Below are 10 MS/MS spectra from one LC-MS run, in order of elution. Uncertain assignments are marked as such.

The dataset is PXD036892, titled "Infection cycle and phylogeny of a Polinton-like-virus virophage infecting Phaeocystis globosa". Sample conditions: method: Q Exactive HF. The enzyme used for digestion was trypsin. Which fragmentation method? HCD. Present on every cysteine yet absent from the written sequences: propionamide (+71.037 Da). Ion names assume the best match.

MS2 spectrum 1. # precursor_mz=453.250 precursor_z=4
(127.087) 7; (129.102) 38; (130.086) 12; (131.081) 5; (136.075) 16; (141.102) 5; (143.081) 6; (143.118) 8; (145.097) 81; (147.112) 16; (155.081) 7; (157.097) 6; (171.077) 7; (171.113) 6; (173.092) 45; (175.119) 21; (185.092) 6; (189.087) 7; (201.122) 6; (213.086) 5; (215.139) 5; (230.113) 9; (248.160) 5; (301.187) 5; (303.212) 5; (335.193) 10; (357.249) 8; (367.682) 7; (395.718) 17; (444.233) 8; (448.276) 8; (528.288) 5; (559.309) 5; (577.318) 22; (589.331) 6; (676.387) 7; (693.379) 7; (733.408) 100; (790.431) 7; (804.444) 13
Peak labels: none
Candidate: unassigned

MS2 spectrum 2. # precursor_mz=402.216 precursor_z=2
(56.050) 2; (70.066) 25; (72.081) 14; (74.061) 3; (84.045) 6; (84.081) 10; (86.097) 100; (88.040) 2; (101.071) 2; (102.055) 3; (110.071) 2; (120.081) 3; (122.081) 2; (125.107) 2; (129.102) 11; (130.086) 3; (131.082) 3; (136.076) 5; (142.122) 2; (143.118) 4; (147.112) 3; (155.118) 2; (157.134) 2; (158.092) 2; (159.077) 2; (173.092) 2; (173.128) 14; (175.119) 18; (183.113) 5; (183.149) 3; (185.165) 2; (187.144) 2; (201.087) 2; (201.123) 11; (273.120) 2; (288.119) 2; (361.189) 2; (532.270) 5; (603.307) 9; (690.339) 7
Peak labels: 175.119 [y1 +R]; 532.270 [y4 +EID]; 603.307 [y5 +A]; 690.339 [y6 +S]; 201.123 [b2 +LS]; 158.092 [y1-NH3]; 273.120 [y2-NH3]; 183.113 [b2-H2O]; 173.128 [a2]; 131.082 [int. SA-CO]; 159.077 [int. SA]; 173.092 [int. AE-CO]; 201.087 [int. AE]; 288.119 [int. SAE]; 84.045 [imm(E-H2O)]; 86.097 [imm(L/I)]; 88.040 [imm(D)]; 102.055 [imm(E)]
Candidate: LSAEIDR - 0.80

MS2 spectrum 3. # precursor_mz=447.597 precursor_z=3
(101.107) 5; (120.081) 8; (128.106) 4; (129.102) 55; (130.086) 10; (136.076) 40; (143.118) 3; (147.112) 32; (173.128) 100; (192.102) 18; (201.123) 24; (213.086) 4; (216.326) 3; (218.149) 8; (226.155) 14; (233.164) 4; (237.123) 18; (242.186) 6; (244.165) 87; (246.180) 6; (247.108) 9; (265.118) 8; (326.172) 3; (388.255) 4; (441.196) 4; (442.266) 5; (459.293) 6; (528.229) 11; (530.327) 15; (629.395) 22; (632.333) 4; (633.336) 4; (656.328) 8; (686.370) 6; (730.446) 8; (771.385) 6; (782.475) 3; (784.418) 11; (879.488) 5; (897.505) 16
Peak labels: 147.112 [y1 +K]; 244.165 [y2 +P]; 771.385 [y7]; 201.123 [b2 +SI]; 782.475 [b7]; 129.102 [y1-H2O]; 130.086 [y1-NH3]; 226.155 [y2-H2O]; 656.328 [y6-H2O]; 173.128 [a2]; 213.086 [int. PD]; 242.186 [int. LK]; 326.172 [int. PDL]; 528.229 [int. PDLSD]; 101.107 [imm(K)]
Candidate: SILKKPDLSDPK - 0.90

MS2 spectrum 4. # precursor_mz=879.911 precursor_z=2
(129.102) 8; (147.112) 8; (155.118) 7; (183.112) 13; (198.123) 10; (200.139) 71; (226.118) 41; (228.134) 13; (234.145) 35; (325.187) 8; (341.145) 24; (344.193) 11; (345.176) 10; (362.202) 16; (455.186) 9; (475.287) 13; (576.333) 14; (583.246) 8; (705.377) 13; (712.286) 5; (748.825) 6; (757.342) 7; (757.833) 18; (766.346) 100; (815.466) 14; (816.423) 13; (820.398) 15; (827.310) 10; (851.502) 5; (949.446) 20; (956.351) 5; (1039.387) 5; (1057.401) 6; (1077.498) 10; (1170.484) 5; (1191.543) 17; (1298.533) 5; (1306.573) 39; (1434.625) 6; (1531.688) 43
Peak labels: none
Candidate: unassigned

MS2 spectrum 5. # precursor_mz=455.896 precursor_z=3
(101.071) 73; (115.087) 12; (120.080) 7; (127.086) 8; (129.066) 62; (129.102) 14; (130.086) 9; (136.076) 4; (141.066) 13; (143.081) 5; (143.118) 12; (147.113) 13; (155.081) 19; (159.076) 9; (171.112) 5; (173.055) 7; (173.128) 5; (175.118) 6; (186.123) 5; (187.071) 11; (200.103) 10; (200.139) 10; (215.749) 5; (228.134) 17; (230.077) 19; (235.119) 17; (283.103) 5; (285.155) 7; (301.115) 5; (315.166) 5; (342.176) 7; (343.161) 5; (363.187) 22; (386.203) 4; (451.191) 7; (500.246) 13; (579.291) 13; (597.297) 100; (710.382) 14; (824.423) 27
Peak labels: 147.113 [y1 +K]; 363.187 [y3 +SE]; 500.246 [y4 +H]; 597.297 [y5 +P]; 710.382 [y6 +I]; 824.423 [y7 +N]; 129.066 [b2 +GA]; 200.103 [b3 +A]; 129.102 [y1-H2O]; 130.086 [y1-NH3]; 579.291 [y5-H2O]; 101.071 [a2]; 115.087 [int. AA-CO]; 143.081 [int. AA]; 143.118 [int. GL-CO]; 159.076 [int. AD-CO]; 171.112 [int. GL]; 173.055 [int. DG]; 187.071 [int. AD]; 200.139 [int. LN-CO]; 228.134 [int. LN]; 230.077 [int. DGG]; 235.119 [int. PH]; 285.155 [int. GLN]; 301.115 [int. ADGG]; 342.176 [int. GGLN]; 343.161 [int. DGGL]; 451.191 [int. PHSE]
Candidate: GAADGGLNIPHSEK - 0.99

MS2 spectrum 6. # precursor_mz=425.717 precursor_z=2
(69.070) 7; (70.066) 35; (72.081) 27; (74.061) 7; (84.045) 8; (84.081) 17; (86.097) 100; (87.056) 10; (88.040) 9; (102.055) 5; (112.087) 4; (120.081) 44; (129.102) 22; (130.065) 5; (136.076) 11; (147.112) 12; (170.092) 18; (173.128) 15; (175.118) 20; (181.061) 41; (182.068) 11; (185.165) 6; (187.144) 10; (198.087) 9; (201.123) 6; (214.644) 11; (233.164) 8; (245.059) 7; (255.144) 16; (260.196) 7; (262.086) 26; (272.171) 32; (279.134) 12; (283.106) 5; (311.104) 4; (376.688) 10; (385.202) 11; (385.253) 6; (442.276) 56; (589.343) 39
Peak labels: 175.118 [y1 +R]; 272.171 [y2 +P]; 385.253 [y3 +L]; 442.276 [y4 +G]; 589.343 [y5 +F]; 262.086 [b2 +NM[+15.9949]]; 255.144 [y2-NH3]; 198.087 [b2-CH4SO]; 245.059 [b2-NH3]; 87.056 [a1]; 70.066 [imm(P)]; 86.097 [imm(L/I)]; 112.087 [imm(R-NH3)]; 120.081 [imm(F)]
Candidate: NM[+15.9949]FGLPR - 0.85

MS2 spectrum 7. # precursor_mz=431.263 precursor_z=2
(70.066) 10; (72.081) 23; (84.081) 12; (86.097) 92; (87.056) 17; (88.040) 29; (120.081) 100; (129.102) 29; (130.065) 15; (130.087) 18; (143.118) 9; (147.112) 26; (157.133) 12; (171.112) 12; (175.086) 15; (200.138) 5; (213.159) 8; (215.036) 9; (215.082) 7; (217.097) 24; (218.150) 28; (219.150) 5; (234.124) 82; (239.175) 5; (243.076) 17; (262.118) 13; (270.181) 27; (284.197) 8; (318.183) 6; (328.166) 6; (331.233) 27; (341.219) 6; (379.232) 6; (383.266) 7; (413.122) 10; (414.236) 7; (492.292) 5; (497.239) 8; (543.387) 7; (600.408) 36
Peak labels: 147.112 [y1 +K]; 218.150 [y2 +A]; 331.233 [y3 +L]; 543.387 [y5 +IV]; 600.408 [y6 +G]; 262.118 [b2 +NF]; 129.102 [y1-H2O]; 130.087 [y1-NH3]; 200.138 [y2-H2O]; 87.056 [a1]; 234.124 [a2]; 143.118 [int. GI-CO]; 171.112 [int. GI]; 213.159 [int. IV]; 270.181 [int. GIV]; 284.197 [int. VLA]; 318.183 [int. FGI]; 383.266 [int. GIVL]; 72.081 [imm(V)]; 84.081 [imm(K-NH3)]; 86.097 [imm(L/I)]; 120.081 [imm(F)]
Candidate: NFGIVLAK - 0.85

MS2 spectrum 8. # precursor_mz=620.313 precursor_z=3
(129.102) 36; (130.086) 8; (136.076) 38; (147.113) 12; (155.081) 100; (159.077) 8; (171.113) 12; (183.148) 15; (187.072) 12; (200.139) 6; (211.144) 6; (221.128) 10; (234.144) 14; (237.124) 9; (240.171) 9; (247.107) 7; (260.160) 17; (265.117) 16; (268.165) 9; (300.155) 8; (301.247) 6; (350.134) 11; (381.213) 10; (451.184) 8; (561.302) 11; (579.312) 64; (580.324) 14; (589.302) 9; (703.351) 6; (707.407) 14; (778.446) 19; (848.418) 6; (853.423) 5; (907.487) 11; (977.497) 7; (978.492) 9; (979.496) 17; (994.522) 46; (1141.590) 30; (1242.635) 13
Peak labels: none
Candidate: not identified

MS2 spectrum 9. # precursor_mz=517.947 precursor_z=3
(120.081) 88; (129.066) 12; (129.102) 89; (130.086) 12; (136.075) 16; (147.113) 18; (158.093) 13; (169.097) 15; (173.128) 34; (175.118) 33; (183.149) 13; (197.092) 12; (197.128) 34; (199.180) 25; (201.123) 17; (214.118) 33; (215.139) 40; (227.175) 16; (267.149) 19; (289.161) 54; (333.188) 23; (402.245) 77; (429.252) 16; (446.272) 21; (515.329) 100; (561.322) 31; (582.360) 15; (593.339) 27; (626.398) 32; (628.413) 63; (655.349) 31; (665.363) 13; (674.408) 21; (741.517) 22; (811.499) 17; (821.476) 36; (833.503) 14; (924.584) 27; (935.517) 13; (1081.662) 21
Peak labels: 175.118 [y1 +R]; 333.188 [y3 +TG]; 446.272 [y4 +I]; 593.339 [y5 +F]; 655.349 [y11++]; 158.093 [y1-NH3]; 215.139 [a2]; 120.081 [imm(F)]
Candidate: EISTRPFQFITGR - 0.95
Another precursor seems to contribute: VNFIELATK/2 at m/z 517.80, with 147.113 [y1]; 214.118 [b2]; 561.322 [y5]; 674.408 [y6]; 821.476 [y7]; 935.517 [y8]

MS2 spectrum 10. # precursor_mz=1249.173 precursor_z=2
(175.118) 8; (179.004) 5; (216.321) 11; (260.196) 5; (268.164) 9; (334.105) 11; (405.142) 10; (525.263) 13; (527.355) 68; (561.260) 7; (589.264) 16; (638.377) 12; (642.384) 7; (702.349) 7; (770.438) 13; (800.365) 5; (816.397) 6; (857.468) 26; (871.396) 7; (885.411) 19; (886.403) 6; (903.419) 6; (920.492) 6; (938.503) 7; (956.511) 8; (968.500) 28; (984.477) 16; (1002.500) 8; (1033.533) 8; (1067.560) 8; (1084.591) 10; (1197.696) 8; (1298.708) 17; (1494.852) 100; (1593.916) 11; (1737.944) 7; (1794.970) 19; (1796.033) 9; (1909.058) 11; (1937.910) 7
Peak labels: none
Candidate: not identified